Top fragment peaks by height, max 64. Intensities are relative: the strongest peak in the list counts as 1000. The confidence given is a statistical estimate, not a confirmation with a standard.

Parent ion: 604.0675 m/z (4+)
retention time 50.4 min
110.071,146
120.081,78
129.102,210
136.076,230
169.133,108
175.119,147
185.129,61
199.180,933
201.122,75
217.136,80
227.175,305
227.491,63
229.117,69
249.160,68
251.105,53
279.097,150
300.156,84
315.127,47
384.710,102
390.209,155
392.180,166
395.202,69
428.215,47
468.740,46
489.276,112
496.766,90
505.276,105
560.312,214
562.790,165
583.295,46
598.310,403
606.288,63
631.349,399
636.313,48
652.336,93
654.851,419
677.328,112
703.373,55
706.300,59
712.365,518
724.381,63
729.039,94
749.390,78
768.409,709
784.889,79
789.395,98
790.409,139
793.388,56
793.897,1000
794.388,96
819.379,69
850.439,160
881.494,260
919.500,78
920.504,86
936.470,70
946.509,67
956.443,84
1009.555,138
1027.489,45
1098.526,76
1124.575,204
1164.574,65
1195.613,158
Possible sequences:
- TKLEDHLEGIIN(deam)IFHQYSVR (confidence 75%)
- something else (confidence 25%)
Explained peaks: immonium H = 110.071, immonium F = 120.081, immonium Y = 136.076, y(1) = 175.119, y(6)++ = 395.202, y(7)++ = 468.740, y(5) = 652.336, y(12)++ = 724.381, y(6) = 789.395, y(7) = 936.470, y(17)-NH3++ = 1027.489, y(9) = 1164.574

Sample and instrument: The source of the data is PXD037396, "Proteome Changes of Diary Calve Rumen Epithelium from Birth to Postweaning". Organism(s): Bos taurus. Recorded for this sample: strain: Holstein; material: rumen epithelium. Enzyme used for proteolysis: trypsin. Fragmentation: HCD; instrument: Q Exactive HF.